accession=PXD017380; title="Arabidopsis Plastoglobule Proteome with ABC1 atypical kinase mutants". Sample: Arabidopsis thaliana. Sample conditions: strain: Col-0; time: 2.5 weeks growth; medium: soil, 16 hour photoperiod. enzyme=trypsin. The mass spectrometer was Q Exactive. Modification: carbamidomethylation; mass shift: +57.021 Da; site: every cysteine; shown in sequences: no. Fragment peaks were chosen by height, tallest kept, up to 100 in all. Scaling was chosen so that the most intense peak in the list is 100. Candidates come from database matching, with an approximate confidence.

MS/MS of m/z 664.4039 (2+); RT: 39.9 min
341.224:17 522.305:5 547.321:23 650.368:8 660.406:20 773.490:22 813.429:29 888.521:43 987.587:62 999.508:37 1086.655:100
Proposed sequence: LQVVDLIGTTLR, 99%
Modifications: none
Elemental formula: C59H106N16O18
Calculated monoisotopic mass: 1326.7871 Da
Error: +4.6 ppm
Share of listed intensity explained: 74%
Precursor neutral mass: 1326.793 Da
Labelled peaks:
1086.655 → y10
987.587 → y9
888.521 → y8
547.321 → y5
773.490 → y7
660.406 → y6